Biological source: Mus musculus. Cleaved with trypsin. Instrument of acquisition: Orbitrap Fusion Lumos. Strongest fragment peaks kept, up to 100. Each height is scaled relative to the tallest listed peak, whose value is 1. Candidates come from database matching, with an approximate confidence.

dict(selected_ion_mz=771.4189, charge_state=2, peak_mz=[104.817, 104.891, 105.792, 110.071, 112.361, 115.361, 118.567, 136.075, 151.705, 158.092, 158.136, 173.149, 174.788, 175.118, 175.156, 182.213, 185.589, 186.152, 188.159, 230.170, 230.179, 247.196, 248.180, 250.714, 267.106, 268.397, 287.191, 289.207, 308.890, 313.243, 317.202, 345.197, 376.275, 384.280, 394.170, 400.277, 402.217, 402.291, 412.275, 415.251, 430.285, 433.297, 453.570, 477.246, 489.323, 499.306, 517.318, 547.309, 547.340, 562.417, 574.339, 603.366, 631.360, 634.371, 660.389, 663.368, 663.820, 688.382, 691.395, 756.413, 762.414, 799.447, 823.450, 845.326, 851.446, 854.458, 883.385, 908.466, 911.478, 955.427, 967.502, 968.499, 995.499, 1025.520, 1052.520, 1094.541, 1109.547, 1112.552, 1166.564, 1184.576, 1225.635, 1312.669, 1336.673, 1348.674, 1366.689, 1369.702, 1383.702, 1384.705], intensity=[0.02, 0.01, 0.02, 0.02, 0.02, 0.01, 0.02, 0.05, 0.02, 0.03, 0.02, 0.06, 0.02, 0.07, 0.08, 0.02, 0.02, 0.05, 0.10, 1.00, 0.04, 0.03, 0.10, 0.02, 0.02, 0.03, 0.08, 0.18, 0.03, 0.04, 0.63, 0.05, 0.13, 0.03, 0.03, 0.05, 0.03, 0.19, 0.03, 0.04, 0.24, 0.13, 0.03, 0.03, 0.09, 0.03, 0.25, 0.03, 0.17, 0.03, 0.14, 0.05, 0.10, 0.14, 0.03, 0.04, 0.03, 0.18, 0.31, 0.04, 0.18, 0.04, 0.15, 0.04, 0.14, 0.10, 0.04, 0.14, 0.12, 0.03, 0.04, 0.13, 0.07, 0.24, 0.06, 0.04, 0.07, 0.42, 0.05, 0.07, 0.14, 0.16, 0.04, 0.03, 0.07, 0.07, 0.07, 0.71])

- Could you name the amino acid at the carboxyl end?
  Lysine (K).

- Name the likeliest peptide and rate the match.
  [TMT6plex]-SISGGGYGSGGGK[TMT6plex] [near certain]

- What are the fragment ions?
  y1 376.275
y2 433.297
y4 547.340
y5 634.371
y6 691.395
y7 854.458
y8 911.478
y9 968.499
y10 1025.520
y11 1112.552
y12 1225.635
b1 317.202
b2 430.285
b3 517.318
b4 574.339
b5 631.360
b6 688.382
b7 851.446
b8 908.466
b9 995.499
b10 1052.520
b11 1109.547
b12 1166.564
y11-H2O 1094.541
b2-H2O 412.275
b3-H2O 499.306
a1 289.207
a2 402.291
a3 489.323
a5 603.366
a6 660.389
a7 823.450
a9 967.502
parent-H2O++ 762.414
imm Y 136.075
whole tag 230.170

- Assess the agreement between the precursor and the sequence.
  Expected m/z 771.4198; deviation -1.2 ppm.